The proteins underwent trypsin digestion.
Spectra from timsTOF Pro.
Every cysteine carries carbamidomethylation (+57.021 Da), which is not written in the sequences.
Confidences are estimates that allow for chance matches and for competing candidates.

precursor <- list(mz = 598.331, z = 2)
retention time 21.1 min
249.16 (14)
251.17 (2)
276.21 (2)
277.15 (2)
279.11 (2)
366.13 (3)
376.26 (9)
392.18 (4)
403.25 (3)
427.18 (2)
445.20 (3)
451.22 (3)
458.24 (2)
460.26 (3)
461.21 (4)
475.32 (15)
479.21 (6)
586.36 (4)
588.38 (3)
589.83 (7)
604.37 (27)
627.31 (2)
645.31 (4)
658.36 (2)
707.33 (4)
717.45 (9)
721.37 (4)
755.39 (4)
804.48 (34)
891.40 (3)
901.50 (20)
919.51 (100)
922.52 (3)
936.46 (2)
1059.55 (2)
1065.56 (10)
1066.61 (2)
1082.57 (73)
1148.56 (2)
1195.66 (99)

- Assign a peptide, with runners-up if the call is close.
  IYDSLEVTKK (prob. 0.99)

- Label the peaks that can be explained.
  {"a(2)": 249.16, "b(2)": 277.15, "internal YDS": 366.13, "y(3)": 376.26, "b(3)": 392.18, "internal DSLE": 445.20, "a(4)": 451.22, "y(8)^2+": 460.26, "b(4)-H2O": 461.21, "y(4)": 475.32, "b(4)": 479.21, "y(5)-H2O": 586.36, "y(5)": 604.37, "y(6)": 717.45, "y(7)": 804.48, "y(8)-H2O": 901.50, "y(8)": 919.51, "y(9)": 1082.57, "prec": 1195.66}

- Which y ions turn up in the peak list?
  y3, y4, y5, y6, y7, y8 and y9.

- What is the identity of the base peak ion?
  The m/z 919.51 peak is y(8), meaning the last 8 residues (DSLEVTKK), charge 1+.

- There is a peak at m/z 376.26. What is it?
  m/z 376.26 is due to y(3), that is, the last 3 residues (TKK), charge 1+.